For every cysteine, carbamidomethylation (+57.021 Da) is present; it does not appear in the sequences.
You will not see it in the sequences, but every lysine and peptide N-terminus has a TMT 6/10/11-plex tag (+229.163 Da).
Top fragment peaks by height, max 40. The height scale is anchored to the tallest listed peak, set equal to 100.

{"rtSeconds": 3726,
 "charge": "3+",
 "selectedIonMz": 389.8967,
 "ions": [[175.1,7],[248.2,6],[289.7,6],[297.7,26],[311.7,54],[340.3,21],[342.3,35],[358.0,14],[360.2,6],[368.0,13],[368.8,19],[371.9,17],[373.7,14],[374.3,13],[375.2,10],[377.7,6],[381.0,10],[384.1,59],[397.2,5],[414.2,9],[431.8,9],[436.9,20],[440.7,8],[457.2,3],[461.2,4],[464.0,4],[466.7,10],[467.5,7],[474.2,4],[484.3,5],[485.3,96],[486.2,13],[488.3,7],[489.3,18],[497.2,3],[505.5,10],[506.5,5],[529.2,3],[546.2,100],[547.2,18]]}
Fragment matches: 175.1 y1, 375.2 y3, 489.3 y4, 546.2 y5, 342.3 y6(2+), 377.7 y7(2+), 414.2 b2, 485.3 b3, 311.7 b4(2+), 340.3 b5(2+), 440.7 b7(2+), 497.2 b8(2+), 529.2 y5-NH3, 368.8 y7-H2O(2+), 431.8 b7-H2O(2+), 457.2 a3, 384.1 precursor-H2O(3+), 486.2 b3 iso1, 547.2 y5 iso1
Suggested sequence: IAAHGNSLR
Reliability: very strong
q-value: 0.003; Peptide ends: one end was not made by the enzyme

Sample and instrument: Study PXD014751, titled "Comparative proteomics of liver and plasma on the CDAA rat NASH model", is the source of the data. Organism: Rattus norvegicus. Recorded for this sample: strain: Han Wistar (RjHan:WI); time: 12 weeks on diet; diet: CDAA and CSAA animals mixed in one TMT plex. Protein cleavage by trypsin. The instrument in this experiment was Orbitrap Fusion Lumos; ions were fragmented by CID. Fragment m/z values are accurate only to about 0.5.